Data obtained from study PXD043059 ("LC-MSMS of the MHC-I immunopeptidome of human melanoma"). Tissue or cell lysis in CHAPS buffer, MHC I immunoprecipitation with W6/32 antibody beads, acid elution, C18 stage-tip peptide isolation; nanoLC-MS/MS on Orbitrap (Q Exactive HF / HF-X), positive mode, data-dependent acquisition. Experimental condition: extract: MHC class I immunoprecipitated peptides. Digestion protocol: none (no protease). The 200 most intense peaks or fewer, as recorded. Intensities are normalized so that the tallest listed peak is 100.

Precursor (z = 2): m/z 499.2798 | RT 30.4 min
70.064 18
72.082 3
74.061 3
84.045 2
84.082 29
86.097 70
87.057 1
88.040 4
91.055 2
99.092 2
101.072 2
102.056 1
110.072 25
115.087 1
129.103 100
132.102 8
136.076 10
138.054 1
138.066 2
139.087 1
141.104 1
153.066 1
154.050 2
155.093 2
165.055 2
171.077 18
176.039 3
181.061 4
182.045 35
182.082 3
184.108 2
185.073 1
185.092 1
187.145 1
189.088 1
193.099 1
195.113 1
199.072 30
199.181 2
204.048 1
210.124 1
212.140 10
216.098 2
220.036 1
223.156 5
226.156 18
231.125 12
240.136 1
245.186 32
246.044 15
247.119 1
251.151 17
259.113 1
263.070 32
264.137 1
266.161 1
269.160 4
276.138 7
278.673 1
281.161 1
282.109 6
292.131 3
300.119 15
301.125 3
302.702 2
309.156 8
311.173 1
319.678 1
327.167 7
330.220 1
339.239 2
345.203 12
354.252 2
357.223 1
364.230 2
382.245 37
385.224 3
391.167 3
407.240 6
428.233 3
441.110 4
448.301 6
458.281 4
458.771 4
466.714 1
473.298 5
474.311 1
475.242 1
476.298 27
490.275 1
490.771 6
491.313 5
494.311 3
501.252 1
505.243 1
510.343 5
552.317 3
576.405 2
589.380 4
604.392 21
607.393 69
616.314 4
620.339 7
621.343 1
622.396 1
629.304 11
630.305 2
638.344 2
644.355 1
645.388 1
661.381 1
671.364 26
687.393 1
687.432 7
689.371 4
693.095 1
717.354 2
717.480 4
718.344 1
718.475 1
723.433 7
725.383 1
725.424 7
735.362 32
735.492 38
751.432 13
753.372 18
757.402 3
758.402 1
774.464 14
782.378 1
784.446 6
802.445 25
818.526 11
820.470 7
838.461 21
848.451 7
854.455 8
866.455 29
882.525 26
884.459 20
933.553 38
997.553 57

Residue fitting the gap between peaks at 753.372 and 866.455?
Taking the difference yields 113.083, in agreement with leucine or isoleucine (L/I), residue mass 113.084.

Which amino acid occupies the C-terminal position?
L/I = leucine or isoleucine.

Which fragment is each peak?
132.102 y1 +L, 245.186 y2 +L, 382.245 y3 +H, 510.343 y4 +K, 607.393 y5 +P, 735.492 y6 +K, 882.525 y7 +M[Oxidation], 263.070 b2 +DM[Oxidation], 391.167 b3 +K, 616.314 b5 +PK, 753.372 b6 +H, 866.455 b7 +L, 818.526 y7-CH4SO, 199.072 b2-CH4SO, 327.167 b3-CH4SO, 552.317 b5-CH4SO, 689.371 b6-CH4SO, 735.362 b6-H2O, 848.451 b7-H2O, 88.040 a1, 725.383 a6, 838.461 a7, 490.275 prec-H2O 2+, 490.771 prec-NH3 2+, 997.553 prec, 354.252 int. KPK, 476.298 int. PKHL, 491.313 int. KPKH, 70.064 imm(P), 84.082 imm(K-NH3), 86.097 imm(L/I), 110.072 imm(H)

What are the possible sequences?
DM[Oxidation]KPKHLL
Certainty: 99%

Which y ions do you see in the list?
y1, y2, y3, y4, y5, y6 and y7.

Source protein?
GTP-binding protein 4 (GTPBP4, Q9BZE4), residues 615 to 622.

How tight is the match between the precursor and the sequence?
We calculate m/z 499.2786, so the error is +2.4 ppm.

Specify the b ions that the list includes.
b2, b3, b5, b6 and b7.